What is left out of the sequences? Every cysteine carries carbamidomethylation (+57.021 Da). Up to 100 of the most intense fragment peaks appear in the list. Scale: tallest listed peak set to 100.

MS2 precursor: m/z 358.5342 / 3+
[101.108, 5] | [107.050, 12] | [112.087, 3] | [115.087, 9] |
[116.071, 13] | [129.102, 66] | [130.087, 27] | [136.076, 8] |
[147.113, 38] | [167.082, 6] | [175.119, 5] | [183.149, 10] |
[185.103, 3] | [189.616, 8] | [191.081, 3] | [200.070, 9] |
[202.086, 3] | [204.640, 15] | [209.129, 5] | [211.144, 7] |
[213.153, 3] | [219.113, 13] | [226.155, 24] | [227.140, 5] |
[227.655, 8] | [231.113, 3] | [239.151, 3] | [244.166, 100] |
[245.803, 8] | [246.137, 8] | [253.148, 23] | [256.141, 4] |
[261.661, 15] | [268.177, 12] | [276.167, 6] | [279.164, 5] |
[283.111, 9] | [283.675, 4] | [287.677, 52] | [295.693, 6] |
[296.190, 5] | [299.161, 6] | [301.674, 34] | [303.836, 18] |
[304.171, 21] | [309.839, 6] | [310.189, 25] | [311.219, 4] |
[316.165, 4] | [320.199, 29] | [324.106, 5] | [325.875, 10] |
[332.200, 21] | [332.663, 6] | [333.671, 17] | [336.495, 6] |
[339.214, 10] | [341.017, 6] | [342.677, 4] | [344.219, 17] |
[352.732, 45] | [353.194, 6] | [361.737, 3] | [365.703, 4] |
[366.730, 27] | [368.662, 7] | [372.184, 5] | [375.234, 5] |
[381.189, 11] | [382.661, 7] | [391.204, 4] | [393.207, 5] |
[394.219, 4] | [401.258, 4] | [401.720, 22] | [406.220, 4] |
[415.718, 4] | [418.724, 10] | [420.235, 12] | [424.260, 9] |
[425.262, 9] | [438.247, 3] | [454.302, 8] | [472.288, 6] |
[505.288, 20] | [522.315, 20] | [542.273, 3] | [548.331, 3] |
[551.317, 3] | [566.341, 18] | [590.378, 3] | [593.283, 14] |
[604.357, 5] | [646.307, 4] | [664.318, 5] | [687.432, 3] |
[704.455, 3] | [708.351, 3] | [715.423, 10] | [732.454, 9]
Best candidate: KRAPS[Phospho]PLPK
Confidence: near certain, 99%
Other possibilities: none
Mods: phosphorylation on S5 | Molecular formula: C45H81N14O14P | Error: +1.2 ppm | Matched intensity: 36% | Bonds covered: 3 of 8 | From protein: Ubiquitin-associated domain-containing protein 1 (UBAC1, Q9BSL1) | Taxon: Homo sapiens | Order not fixed by the main ion series: K1-S5, P6-L7
Annotation: 101.11 is a1, 112.09 is immonium R-NH3, 129.10 is y1-H2O, 130.09 is y1-NH3, 147.11 is y1, 226.16 is y2-H2O, 227.14 is y2-NH3, 227.66 is y4^2+, 244.17 is y2, 261.66 is b5-H3PO4^2+, 268.18 is b2-NH3, 310.19 is b6-H3PO4^2+, 325.88 is precursor-H3PO4^3+, 339.21 is b3-NH3, 366.73 is b7-H3PO4^2+, 415.72 is b7^2+, 424.26 is y8-H3PO4^2+, 454.30 is y4, 522.32 is b5-H3PO4, 732.45 is b7-H3PO4

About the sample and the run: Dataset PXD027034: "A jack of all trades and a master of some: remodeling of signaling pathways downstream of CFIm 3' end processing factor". The origin of the sample is Homo sapiens. Sample details: material: cultured cells (cell line). MS/MS acquired on Q Exactive HF.